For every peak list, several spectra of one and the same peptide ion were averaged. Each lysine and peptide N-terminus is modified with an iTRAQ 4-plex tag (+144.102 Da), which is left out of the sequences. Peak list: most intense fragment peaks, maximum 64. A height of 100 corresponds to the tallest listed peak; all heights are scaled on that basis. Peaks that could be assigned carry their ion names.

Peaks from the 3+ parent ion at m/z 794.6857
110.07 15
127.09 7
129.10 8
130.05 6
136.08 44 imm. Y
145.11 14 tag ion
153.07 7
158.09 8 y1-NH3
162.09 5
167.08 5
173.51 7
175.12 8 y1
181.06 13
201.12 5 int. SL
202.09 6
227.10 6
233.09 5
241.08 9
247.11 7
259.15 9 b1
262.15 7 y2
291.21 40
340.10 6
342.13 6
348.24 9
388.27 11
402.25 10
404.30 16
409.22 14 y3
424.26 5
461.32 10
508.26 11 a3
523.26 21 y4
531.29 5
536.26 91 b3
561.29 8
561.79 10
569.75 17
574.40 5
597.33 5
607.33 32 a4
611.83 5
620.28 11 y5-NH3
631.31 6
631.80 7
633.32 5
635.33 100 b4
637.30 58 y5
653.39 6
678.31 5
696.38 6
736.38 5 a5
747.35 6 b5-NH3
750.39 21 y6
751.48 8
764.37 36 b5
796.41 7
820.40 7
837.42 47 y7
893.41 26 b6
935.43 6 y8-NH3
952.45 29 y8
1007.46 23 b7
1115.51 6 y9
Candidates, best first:
1. NYNVEENMEYDSLNNFSR (very strong)
Modified residues: only the fixed ones; Calculated mass: 2381.0352 Da; Residues whose order the peaks leave open: Y2-N3, M8-E9

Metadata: Species of origin: Plasmodium falciparum. Acquired with HCD fragmentation.